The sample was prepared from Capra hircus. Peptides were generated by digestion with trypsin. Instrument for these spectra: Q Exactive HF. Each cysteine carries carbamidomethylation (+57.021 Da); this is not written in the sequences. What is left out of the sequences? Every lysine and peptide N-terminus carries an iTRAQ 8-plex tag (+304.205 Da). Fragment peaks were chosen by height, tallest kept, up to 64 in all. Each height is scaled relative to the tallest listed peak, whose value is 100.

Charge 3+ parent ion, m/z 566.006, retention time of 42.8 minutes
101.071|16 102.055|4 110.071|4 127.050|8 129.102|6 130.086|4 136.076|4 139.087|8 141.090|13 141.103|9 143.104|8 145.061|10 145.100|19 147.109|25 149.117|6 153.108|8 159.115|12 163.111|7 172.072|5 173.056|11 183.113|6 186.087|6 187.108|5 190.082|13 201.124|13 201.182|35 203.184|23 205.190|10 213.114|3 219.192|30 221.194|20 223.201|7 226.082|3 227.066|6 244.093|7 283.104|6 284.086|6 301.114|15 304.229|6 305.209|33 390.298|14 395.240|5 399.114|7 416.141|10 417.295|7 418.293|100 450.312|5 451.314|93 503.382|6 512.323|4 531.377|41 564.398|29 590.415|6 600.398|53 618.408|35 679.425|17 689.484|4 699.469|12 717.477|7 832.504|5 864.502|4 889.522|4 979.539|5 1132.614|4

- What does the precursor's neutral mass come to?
  Take the m/z, subtract 1.00728, multiply what remains by 3, and you get 1694.996 Da.

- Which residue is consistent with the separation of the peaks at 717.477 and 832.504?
  Peak-to-peak difference 115.027; matches asparagine (N) with deamidation, residue mass 115.027.

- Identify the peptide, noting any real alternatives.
  ILSVN[Deamidated]GQDLK, 0.99

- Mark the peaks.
  101.071 is immonium Q, 145.061 is N[Deamidated]G-CO internal, 173.056 is N[Deamidated]G internal, 183.113 is LS-H2O internal, 186.087 is GQ internal, 187.108 is SV internal, 201.124 is LS internal, 244.093 is QD internal, 301.114 is N[Deamidated]GQ internal, 305.209 is intact tag, 390.298 is a1, 395.240 is y4-H2O^2, 416.141 is N[Deamidated]GQD internal, 418.293 is b1, 451.314 is y1, 503.382 is a2, 531.377 is b2, 564.398 is y2, 590.415 is a3, 600.398 is b3-H2O, 618.408 is b3, 679.425 is y3, 689.484 is a4, 699.469 is b4-H2O, 717.477 is b4, 832.504 is b5, 864.502 is y5, 889.522 is b6, 1132.614 is b8

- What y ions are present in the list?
  y1, y2, y3 and y5.